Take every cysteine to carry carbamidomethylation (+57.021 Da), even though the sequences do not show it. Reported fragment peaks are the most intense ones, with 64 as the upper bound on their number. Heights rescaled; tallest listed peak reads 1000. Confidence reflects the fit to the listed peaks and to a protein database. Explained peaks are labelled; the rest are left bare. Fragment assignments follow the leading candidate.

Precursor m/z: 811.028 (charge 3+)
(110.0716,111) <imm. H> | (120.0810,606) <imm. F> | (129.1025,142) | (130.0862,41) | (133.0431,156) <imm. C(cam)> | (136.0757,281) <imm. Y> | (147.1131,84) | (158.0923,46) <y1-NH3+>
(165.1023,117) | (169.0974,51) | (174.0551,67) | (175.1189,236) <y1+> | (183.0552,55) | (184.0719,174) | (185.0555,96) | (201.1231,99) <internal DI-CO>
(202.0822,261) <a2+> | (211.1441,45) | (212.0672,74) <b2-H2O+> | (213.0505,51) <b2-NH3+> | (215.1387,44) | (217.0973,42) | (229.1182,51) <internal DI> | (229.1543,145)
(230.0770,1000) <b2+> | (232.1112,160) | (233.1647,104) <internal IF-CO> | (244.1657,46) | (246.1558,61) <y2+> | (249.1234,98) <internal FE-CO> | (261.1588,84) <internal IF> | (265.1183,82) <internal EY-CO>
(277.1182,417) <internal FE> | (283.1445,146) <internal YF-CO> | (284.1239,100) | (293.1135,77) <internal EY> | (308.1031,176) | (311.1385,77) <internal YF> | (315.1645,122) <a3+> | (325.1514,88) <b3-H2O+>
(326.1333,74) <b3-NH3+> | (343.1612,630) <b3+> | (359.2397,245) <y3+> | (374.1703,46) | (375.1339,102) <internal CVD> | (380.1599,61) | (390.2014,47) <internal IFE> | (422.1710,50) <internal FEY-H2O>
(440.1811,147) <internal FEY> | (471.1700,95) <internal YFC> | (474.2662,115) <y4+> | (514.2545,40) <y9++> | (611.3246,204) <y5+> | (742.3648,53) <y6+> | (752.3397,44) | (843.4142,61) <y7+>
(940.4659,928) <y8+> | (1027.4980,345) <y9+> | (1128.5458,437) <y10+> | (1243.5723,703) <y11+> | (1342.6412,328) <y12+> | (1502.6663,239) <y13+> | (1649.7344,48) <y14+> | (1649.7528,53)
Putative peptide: NDIFEYFCVDTSPTMHDLAR
Probability: 99%
Modifications: only the fixed ones | Chemical formula: C106H155N27O35S2 | Calculated mass: 2430.0620 Da | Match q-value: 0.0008 | Residues whose order the peaks leave open: N1-D2, F4-Y6

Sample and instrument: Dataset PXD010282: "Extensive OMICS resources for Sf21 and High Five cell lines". Organisms in this study: Spodoptera frugiperda and Trichoplusia ni. Recorded for this sample: strain: Sf21; material: cells; extract: tryptic peptides, high pH reversed-phase prefractionated; method: MaxQuant Andromeda peak list, HCD FTMS. Protease: trypsin. These are deconvoluted peaks, so an ion of higher charge, the precursor included, can appear at its 1+ m/z.